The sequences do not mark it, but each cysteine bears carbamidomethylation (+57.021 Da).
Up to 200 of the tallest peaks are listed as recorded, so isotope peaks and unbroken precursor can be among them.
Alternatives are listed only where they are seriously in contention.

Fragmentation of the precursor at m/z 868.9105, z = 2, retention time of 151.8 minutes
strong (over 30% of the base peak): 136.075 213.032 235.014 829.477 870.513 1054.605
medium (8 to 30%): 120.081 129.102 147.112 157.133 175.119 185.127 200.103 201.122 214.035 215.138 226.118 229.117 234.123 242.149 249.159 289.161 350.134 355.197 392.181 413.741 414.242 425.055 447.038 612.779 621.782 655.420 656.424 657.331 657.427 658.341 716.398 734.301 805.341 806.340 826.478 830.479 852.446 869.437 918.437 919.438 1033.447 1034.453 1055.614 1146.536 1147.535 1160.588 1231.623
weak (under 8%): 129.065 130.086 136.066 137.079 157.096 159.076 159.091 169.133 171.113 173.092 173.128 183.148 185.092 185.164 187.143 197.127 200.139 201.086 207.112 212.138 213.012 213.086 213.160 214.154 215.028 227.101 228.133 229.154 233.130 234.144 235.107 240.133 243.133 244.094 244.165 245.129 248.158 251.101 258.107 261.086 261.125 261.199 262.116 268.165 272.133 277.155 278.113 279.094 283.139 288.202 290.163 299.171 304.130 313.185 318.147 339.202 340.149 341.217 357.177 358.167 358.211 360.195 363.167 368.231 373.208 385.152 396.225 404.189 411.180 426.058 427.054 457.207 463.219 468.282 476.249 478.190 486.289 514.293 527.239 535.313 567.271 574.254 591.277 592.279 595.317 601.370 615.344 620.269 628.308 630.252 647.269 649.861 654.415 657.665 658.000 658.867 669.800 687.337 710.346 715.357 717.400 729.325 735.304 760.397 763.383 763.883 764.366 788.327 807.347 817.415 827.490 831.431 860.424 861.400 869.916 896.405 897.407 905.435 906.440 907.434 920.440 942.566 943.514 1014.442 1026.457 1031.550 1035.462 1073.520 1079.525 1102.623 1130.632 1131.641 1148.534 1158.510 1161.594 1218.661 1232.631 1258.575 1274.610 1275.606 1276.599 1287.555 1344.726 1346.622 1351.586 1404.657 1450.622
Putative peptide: IDYAQLDIASNEDNR (99%)
Formula: C72H113N21O29
Calculated mass: 1735.8013 Da
Precursor error: +3.0 ppm
Explained intensity: 25%
Protein match: SH3 domain-binding glutamic acid-rich protein isoform X1 (sh3bgr, A0A8M2BH31)
Residues: 32-46
Organism: Danio rerio
Peaks accounted for:
* 136.075 = Y immonium
* 137.079 = Y immonium 13C
* 175.119 = y1
* 201.122 = a2
* 229.117 = b2
* 272.133 = y2-17
* 289.161 = y2
* 290.163 = y2 13C
* 313.185 = internal AQL
* 350.134 = internal DYA
* 357.177 = internal QLD
* 363.167 = internal YAQ
* 392.181 = b3
* 404.189 = y3
* 463.219 = b4
* 476.249 = internal YAQL
* 478.190 = internal DYAQ
* 574.254 = b5-17
* 591.277 = b5
* 630.252 = y5-17
* 647.269 = y5
* 687.337 = b6-17
* 734.301 = y6
* 735.304 = y6 13C
* 805.341 = y7
* 806.340 = y7 13C
* 807.347 = y7 13C2
* 918.437 = y8
* 919.438 = y8 13C
* 920.440 = y8 13C2
* 1033.447 = y9
* 1034.453 = y9 13C
* 1035.462 = y9 13C2
* 1073.520 = b10-17
* 1146.536 = y10
* 1147.535 = y10 13C
* 1148.534 = y10 13C2
* 1274.610 = y11

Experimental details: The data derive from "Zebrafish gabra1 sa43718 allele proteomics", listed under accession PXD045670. Sampled organism(s): Danio rerio. TCA precipitation, PreOmics iST tryptic digestion, C18 nanoLC (180 min gradient), Q Exactive Plus DDA top10 positive mode, label-free spectral counts. Sample details: material: whole brain homogenate. The peptides come from proteins digested with trypsin.